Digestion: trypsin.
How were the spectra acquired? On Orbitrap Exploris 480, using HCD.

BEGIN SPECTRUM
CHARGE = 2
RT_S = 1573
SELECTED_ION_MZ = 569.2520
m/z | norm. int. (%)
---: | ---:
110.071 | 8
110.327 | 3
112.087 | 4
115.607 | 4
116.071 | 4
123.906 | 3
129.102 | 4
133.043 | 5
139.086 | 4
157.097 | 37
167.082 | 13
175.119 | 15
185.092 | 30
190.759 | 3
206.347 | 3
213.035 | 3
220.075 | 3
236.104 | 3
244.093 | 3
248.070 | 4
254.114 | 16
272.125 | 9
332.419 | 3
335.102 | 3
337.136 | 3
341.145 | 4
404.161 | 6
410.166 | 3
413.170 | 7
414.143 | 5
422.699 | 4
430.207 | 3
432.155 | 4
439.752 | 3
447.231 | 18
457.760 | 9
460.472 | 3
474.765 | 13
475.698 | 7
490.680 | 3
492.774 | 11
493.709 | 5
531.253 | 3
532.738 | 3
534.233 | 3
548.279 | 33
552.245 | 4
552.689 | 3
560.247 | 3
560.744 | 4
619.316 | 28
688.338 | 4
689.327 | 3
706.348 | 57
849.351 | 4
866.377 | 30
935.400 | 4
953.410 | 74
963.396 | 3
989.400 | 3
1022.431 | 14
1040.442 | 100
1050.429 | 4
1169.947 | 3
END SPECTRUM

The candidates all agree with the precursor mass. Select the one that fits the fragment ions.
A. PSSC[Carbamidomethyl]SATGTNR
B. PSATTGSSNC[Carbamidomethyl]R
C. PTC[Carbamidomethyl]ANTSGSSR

A, i.e. PSSC[Carbamidomethyl]SATGTNR. In terms of matched b and y ions, the counts are 11 for A, 5 for B and 3 for C.

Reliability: 99%
Labelled peaks:
| m/z | ion |
|---|---|
| 1040.442 | y10 |
| 953.410 | y9 |
| 706.348 | y7 |
| 157.097 | a2 |
| 548.279 | y5 |
| 866.377 | y8 |
| 185.092 | b2 |
| 619.316 | y6 |
| 447.231 | y4 |
| 254.114 | b3-H2O |
| 175.119 | y1 |
| 1022.431 | y10-H2O |
| 167.082 | b2-H2O |
| 272.125 | b3 |
| 404.161 | a4 |
| 414.143 | b4-H2O |
| 133.043 | imm(C(cam)) |
| 248.070 | internal SC[Carbamidomethyl] |
| 935.400 | y9-H2O |
| 112.087 | imm(R-NH3) |
| 432.155 | b4 |
| 560.744 | precursor-NH3^2 |
| 688.338 | y7-H2O |
| 220.075 | internal SC[Carbamidomethyl]-CO |
| 560.247 | precursor-H2O^2 |
| 689.327 | y7-NH3 |
| 531.253 | y5-NH3 |
| 335.102 | internal SSC[Carbamidomethyl] |
| 430.207 | y4-NH3 |